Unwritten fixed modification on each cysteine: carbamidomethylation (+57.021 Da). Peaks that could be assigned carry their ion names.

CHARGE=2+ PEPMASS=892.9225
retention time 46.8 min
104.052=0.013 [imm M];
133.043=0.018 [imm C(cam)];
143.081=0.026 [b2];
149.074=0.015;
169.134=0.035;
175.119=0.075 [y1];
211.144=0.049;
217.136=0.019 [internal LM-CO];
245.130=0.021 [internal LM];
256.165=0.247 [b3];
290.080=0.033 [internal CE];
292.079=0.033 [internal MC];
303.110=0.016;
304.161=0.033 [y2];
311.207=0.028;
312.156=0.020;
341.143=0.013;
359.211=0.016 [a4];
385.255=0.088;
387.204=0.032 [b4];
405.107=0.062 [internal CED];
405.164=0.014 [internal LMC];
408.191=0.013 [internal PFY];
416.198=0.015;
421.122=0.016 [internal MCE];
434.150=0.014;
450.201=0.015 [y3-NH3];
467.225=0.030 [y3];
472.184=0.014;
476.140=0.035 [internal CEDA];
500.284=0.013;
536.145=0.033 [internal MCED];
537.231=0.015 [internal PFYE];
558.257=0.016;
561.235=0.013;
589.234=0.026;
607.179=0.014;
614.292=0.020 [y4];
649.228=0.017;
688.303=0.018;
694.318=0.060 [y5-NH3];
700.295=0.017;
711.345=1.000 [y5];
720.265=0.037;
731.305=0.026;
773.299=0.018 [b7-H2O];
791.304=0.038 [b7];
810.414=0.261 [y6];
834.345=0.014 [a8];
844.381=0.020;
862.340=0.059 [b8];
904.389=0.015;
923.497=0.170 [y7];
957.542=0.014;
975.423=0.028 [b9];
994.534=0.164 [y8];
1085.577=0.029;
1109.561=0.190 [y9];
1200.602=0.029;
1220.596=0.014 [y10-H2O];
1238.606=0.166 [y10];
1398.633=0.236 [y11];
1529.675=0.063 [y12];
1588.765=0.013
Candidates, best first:
* AALMCEDALVPFYER, firm
Modified residues: only the fixed ones
Mass error: +1.7 ppm
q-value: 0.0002

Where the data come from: Conditions of this sample: run type: standard; material: synthetic tryptic peptide pool. Instrument: Orbitrap Fusion ETD, HCD. These are synthetic peptides, not a digest.